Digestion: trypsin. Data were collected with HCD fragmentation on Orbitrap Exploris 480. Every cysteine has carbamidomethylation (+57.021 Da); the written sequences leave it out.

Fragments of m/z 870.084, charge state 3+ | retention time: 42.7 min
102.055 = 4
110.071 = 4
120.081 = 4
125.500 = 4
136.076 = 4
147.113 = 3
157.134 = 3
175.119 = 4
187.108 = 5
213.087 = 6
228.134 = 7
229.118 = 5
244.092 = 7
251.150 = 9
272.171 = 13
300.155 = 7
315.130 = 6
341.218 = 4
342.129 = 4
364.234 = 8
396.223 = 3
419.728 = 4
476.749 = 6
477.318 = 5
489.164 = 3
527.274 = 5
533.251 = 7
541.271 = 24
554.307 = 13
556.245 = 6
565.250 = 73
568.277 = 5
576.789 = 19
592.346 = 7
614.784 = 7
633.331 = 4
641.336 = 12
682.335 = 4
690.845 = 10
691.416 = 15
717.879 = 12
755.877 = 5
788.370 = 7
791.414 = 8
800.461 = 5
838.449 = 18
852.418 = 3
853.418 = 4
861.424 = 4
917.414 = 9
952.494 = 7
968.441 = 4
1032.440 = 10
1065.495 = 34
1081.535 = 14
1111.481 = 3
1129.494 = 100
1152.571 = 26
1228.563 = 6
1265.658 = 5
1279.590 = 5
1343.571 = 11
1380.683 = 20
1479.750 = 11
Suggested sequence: LHILDVM[Oxidation]NEAIDVPDEM[Oxidation]SPNAPR [99%]
Modified residues: oxidation on M7 and oxidation on M17 | Chemical formula: C110H178N30O39S2 | Calculated mass: 2607.2309 Da | Intensity explained: 86% | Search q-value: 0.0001 | From protein: Polyribonucleotide nucleotidyltransferase (pnp, A0A2A2UG77) | Measured neutral mass: 2607.230 Da | Residues whose order the peaks leave open: L1-H2, P19-A21
Explained peaks:
- y1, 175.119
- y2, 272.171
- y5, 554.307
- y6, 641.336
- y7, 788.370
- y8, 917.414
- y9, 1032.440
- y10, 1129.494
- y10++, 565.250
- y11, 1228.563
- y11++, 614.784
- b2, 251.150
- b3, 364.234
- b4, 477.318
- b5, 592.346
- b6, 691.416
- b7, 838.449
- b7++, 419.728
- b8, 952.494
- b8++, 476.749
- b9, 1081.535
- b9++, 541.271
- b10, 1152.571
- b10++, 576.789
- b11, 1265.658
- b11++, 633.331
- b12, 1380.683
- b12++, 690.845
- b13, 1479.750
- y8-CH4SO, 853.418
- y9-CH4SO, 968.441
- y10-CH4SO, 1065.495
- y10-H2O, 1111.481
- y10-CH4SO++, 533.251
- y10-H2O++, 556.245
- y12-CH4SO, 1279.590
- b10-NH3++, 568.277
- b12-NH3++, 682.335
- PD internal, 213.087
- LD internal, 229.118
- NE internal, 244.092
- AID internal, 300.155
- NEA internal, 315.130
- PDE internal, 342.129
- PDEM[Oxidation] internal, 489.164
- Imm-E, 102.055
- Imm-H, 110.071